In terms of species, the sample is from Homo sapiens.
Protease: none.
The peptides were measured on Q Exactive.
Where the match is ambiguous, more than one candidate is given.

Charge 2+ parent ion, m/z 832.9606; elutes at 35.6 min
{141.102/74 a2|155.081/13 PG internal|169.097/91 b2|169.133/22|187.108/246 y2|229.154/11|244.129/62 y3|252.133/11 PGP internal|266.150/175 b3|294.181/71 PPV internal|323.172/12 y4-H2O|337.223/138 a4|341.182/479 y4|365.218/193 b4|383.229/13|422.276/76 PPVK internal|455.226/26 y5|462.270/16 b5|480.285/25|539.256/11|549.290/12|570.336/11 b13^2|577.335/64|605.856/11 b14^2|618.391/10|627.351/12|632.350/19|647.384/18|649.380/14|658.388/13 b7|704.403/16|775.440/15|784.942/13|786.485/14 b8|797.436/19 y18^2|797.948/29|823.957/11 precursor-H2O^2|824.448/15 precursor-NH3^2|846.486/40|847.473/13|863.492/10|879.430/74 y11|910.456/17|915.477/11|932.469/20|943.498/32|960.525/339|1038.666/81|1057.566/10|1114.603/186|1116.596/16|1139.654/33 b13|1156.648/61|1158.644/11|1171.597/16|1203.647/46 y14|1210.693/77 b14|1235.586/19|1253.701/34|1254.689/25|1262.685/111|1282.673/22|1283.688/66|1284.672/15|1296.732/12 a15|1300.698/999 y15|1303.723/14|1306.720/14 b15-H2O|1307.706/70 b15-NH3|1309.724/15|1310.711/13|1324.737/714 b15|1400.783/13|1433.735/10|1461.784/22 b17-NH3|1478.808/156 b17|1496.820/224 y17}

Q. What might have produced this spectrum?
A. APPVPPVKPGAGAANPGPA
Conf.: firm

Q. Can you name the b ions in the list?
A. b2, b3, b4, b5, b7, b8, b13, b14, b15 and b17.

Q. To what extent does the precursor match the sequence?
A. The m/z calculates to 832.9596, so the error is +1.2 ppm.

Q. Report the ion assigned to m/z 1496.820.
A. The annotation at m/z 1496.820 is y17, which stands for the last 17 residues (PVPPVKPGAGAANPGPA), charge 1+.